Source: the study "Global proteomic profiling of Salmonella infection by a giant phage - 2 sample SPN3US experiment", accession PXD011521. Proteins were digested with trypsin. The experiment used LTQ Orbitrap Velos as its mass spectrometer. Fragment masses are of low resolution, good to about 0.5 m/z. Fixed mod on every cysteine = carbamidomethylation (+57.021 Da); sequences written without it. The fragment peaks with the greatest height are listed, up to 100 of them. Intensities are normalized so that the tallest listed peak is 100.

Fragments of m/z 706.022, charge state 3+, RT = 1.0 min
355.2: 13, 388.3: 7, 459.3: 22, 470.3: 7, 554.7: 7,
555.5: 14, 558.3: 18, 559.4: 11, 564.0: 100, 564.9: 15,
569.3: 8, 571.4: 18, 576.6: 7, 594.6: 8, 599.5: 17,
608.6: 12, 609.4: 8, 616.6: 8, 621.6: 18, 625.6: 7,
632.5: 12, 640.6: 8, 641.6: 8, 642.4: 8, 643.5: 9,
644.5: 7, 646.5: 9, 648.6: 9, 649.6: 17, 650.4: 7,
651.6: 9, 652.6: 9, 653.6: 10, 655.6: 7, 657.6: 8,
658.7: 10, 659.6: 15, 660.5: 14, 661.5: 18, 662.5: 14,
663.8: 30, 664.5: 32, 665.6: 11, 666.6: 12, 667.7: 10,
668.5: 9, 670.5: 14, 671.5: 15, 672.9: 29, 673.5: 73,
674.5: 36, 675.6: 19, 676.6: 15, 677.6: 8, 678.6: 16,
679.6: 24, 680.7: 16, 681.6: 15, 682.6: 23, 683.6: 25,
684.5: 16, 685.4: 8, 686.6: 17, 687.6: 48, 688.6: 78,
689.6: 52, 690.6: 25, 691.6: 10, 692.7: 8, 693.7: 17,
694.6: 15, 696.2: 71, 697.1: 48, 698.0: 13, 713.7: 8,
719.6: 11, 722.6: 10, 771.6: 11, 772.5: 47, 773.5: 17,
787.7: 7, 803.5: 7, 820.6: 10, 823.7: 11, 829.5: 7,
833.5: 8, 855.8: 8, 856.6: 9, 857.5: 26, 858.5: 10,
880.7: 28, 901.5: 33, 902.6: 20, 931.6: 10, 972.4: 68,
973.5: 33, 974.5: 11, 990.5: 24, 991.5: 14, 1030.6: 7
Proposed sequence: EGGINAHPVDPQEVDVAQLK
Reliability: 99%
PTMs: none | Formula: C91H146N26O32 | Calculated monoisotopic mass: 2115.0596 Da | Intensity explained: 30% | Bonds covered: 10 of 19 | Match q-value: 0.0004 | Order not shown by the fragments: E1-I4, A6-H7, P8-V9, P11-Q12, D15-V16, Q18-K20
Peak annotations: y10++ at 564.0, y6 at 673.5, y7 at 772.5, y6 isotope at 674.5, y8 at 901.5, b13++ at 672.9, y16++ at 880.7, b9-H2O at 857.5, b10 at 990.5, y4 at 459.3, y8 isotope at 902.6, y11++ at 621.6, y7 isotope at 773.5, b10 isotope at 991.5, b12++ at 608.6, y15++ at 823.7, y13++ at 719.6, b14++ at 722.6, y3 at 388.3, b16++ at 829.5